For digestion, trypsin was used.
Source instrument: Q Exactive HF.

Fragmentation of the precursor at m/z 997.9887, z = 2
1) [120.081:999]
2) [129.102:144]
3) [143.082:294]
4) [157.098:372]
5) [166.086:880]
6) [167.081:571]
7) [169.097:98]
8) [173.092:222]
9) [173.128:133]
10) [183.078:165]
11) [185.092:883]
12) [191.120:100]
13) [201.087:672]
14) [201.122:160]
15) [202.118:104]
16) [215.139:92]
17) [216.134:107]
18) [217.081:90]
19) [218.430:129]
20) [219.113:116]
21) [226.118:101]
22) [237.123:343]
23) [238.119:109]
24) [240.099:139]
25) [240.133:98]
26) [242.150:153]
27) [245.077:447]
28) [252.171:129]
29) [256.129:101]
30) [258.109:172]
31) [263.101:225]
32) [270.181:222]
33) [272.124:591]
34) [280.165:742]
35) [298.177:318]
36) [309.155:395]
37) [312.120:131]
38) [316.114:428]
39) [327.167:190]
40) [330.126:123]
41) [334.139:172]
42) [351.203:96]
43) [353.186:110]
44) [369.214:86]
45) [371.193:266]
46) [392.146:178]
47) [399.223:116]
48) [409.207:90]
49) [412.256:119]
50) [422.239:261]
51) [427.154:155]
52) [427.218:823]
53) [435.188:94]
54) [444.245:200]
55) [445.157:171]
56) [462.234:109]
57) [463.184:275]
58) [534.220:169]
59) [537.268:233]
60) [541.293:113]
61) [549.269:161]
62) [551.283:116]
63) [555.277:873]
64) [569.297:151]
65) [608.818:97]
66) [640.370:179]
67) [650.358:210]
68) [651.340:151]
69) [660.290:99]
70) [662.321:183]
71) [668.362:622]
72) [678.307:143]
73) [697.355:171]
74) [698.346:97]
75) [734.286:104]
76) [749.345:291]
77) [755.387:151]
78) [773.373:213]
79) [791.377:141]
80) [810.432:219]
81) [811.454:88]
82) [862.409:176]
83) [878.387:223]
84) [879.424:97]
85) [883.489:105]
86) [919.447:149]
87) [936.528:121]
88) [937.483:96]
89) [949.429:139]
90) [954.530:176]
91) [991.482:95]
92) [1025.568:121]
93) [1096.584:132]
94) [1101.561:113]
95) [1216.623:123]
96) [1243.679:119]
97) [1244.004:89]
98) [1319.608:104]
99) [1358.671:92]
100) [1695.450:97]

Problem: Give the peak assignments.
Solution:
166.086 → y1 +F
237.123 → y2 +A
143.082 → b2 +AA
240.133 → b3 +P
327.167 → b4 +S
569.297 → b6 +IE
697.355 → b7 +Q
810.432 → b8 +I
1025.568 → b10 +SK
1096.584 → b11 +A
1243.679 → b12 +F
1358.671 → b13 +D
219.113 → y2-H2O
734.286 → y7-H2O
309.155 → b4-H2O
422.239 → b5-H2O
551.283 → b6-H2O
238.119 → internal-APS-H2O
256.129 → internal-APS
272.124 → internal-AEA
280.165 → internal-PSI-H2O
298.177 → internal-PSI
316.114 → internal-DEA
334.139 → internal-AFD
369.214 → internal-APSI
371.193 → internal-IEQ
392.146 → internal-FDE
427.218 → internal-PSIE
445.157 → internal-DEAE
462.234 → internal-KAFD
463.184 → internal-AFDE
555.277 → internal-PSIEQ
668.362 → internal-PSIEQI
120.081 → imm. F

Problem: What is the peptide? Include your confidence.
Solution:
#1 AAPSIEQISKAFDEAEAAF [99%]

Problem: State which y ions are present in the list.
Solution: y1 and y2.

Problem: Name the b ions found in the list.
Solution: b2, b3, b4, b6, b7, b8, b10, b11, b12 and b13.